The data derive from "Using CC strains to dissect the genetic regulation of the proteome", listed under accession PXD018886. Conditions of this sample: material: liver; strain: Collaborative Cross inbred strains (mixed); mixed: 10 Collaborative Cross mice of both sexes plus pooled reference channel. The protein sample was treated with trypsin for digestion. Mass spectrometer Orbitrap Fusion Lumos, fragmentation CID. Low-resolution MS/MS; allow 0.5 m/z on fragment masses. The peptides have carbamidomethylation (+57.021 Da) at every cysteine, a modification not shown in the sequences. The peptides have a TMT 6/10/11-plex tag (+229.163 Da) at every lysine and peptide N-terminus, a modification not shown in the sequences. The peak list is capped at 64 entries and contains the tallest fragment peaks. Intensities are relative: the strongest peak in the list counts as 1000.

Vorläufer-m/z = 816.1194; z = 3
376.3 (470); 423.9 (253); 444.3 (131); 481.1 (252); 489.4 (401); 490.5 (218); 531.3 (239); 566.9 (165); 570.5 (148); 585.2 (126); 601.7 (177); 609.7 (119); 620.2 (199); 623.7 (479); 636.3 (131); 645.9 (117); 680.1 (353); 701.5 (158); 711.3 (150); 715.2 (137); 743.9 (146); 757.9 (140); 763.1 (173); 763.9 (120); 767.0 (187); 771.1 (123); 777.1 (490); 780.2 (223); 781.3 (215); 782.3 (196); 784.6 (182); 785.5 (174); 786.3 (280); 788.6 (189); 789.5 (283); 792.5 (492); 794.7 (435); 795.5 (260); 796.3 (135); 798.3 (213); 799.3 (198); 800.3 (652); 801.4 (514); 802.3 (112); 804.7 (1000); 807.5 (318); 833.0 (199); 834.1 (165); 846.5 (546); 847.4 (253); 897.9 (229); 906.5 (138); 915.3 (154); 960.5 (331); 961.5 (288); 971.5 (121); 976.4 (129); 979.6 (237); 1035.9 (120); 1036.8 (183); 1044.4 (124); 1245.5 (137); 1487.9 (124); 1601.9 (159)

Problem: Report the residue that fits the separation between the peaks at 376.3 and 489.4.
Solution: A difference of 113.1 is observed; it matches leucine or isoleucine (L/I), residue mass 113.1.

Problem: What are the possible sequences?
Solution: TISPQNM(ox)DILQNPLM(ox)IK (prob. 0.99)

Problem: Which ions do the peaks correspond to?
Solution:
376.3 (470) y1; 423.9 (253) y5^2; 444.3 (131) b2; 481.1 (252) unassigned; 489.4 (401) y2; 490.5 (218) unassigned; 531.3 (239) b3; 566.9 (165) b8^2; 570.5 (148) unassigned; 585.2 (126) unassigned; 601.7 (177) y8^2; 609.7 (119) unassigned; 620.2 (199) unassigned; 623.7 (479) b9^2; 636.3 (131) y3; 645.9 (117) unassigned; 680.1 (353) b10^2; 701.5 (158) unassigned; 711.3 (150) unassigned; 715.2 (137) unassigned; 743.9 (146) b11^2; 757.9 (140) unassigned; 763.1 (173) unassigned; 763.9 (120) unassigned; 767.0 (187) unassigned; 771.1 (123) unassigned; 777.1 (490) unassigned; 780.2 (223) unassigned; 781.3 (215) unassigned; 782.3 (196) unassigned; 784.6 (182) unassigned; 785.5 (174) unassigned; 786.3 (280) unassigned; 788.6 (189) unassigned; 789.5 (283) unassigned; 792.5 (492) unassigned; 794.7 (435) unassigned; 795.5 (260) unassigned; 796.3 (135) unassigned; 798.3 (213) unassigned; 799.3 (198) unassigned; 800.3 (652) unassigned; 801.4 (514) unassigned; 802.3 (112) unassigned; 804.7 (1000) unassigned; 807.5 (318) unassigned; 833.0 (199) unassigned; 834.1 (165) unassigned; 846.5 (546) y5; 847.4 (253) y5 M+1; 897.9 (229) unassigned; 906.5 (138) b14^2; 915.3 (154) unassigned; 960.5 (331) y6; 961.5 (288) unassigned; 971.5 (121) unassigned; 976.4 (129) unassigned; 979.6 (237) b15^2; 1035.9 (120) b16^2; 1036.8 (183) unassigned; 1044.4 (124) unassigned; 1245.5 (137) b9; 1487.9 (124) unassigned; 1601.9 (159) unassigned